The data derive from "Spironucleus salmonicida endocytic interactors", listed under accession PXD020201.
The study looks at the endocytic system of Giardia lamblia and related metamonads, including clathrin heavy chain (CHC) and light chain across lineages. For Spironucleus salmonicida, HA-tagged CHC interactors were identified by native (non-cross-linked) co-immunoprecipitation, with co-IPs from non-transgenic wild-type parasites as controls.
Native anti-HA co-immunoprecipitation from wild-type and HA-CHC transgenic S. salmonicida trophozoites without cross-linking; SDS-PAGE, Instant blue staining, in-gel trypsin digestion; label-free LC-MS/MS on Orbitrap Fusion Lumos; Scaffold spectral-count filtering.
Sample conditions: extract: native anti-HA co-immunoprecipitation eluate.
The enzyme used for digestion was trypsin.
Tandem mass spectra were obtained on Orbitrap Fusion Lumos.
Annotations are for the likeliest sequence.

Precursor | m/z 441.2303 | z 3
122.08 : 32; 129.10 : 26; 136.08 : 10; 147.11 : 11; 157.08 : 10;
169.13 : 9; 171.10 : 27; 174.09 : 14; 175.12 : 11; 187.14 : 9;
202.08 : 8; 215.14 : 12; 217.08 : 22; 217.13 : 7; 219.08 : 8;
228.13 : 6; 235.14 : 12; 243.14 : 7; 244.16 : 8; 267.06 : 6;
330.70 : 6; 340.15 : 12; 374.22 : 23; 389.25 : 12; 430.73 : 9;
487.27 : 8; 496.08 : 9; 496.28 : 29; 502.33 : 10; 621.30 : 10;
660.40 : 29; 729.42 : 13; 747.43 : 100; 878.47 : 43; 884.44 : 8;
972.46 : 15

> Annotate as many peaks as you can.
| m/z | ion |
|---|---|
| 147.11 | y(1) +K |
| 389.25 | y(3) +NK |
| 502.33 | y(4) +L |
| 660.40 | y(6) +GT |
| 330.70 | y(6)^2 |
| 747.43 | y(7) +S |
| 374.22 | y(7)^2 |
| 878.47 | y(8) +M |
| 496.28 | y(9)^2 +I |
| 202.08 | b(2) +NS |
| 129.10 | y(1)-H2O |
| 729.42 | y(7)-H2O |
| 430.73 | y(8)-H2O^2 |
| 487.27 | y(9)-H2O^2 |
| 174.09 | a(2) |
| 187.14 | int(TL-CO) |
| 215.14 | int(TL) |
| 217.08 | int(SE) |
| 219.08 | int(MS) |
| 228.13 | int(LN) |
| 243.14 | int(NK) |

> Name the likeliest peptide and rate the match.
NSEIMSGTLNKK
P(correct): 0.99

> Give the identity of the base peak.
The ion at m/z 747.43 is y(7), corresponding to the last 7 residues (SGTLNKK), charge 1+.

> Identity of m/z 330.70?
The ion y(6)^2 accounts for m/z 330.70: the last 6 residues (GTLNKK), charge 2+.